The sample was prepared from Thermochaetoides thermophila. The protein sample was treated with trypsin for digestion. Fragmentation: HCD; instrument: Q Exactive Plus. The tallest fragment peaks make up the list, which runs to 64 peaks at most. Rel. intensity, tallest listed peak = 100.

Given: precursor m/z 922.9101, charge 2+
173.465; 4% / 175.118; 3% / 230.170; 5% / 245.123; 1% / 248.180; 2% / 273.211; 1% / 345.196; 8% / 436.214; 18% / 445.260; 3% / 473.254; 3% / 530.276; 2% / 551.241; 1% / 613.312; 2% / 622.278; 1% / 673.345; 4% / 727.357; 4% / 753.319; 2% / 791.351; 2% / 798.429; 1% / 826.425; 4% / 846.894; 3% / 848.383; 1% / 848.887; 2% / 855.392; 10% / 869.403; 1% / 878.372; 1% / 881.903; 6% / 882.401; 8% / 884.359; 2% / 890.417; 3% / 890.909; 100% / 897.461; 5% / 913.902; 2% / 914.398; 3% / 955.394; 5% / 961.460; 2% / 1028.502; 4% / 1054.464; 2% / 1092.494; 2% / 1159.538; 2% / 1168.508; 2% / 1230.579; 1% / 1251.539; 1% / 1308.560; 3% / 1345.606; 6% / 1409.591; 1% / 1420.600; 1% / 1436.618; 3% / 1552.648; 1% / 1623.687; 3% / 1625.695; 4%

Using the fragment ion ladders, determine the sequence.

The precursor m/z of 922.9101 at charge 2+ translates to a neutral mass of 1843.806 Da.

y-ion series, C-terminus onward, starting at 19.018 (water plus a proton):
y1 175.118: +156.100 = R
y? 436.214: +261.096 = a mass that would fit C(+57.02) + T, or F + N, or M(+15.99) + N
y? 551.241: +115.027 = D
y? 622.278: +71.037 = A
y? 753.319: +131.041 = M
y? 884.359: +131.040 = M
y? 955.394: +71.035 = A
y? 1054.464: +99.070 = V
y? 1168.508: +114.044 = N
Difference between MH+ and the last y ion: 676.30 = an unresolved gap

Series: b; read from: N-terminus; start: a proton (1.007):
b1 345.196: +344.189 = D with the terminal +229.16
b2 473.254: +128.058 = Q
b3 530.276: +57.022 = G
b5 791.351: +261.075 = a mass that would fit C(+57.02) + T, or M(+15.99) + N
b6 890.417: +99.066 = V
b7 961.460: +71.043 = A
b8 1092.494: +131.034 = M
b? 1409.591: +317.097 = an unresolved gap

Joining the ladders at b 530.276 and y 1168.508: 147.04 = M(+15.99)

Sequence with mass gaps: (tmt)-DQGM(ox)NVAMMAD(261.096 Da)R.

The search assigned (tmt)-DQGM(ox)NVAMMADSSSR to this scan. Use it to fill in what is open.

261.096 = SSS (calculated 261.096)
Its calculated mass is 1843.807 Da, and the precursor gives 1843.806.

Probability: 99%
Fragment matches:
  175.12 y1
  230.17 tag ion
  245.12 y2-17
  345.20 b1
  436.21 y4
  445.26 a2
  473.25 b2
  530.28 b3
  551.24 y5
  613.31 b4-64
  622.28 y6
  727.36 b5-64
  753.32 y7
  791.35 b5
  826.43 b6-64
  884.36 y8
  890.42 b6
  890.91 parent-64^2+
  897.46 b7-64
  913.90 parent-18^2+
  914.40 parent-17^2+
  955.39 y9
  961.46 b7
  1028.50 b8-64
  1054.46 y10
  1092.49 b8
  1159.54 b9-64
  1168.51 y11
  1230.58 b10-64
  1251.54 y12-64
  1308.56 y13-64
  1345.61 b11-64
  1409.59 b11
  1436.62 y14-64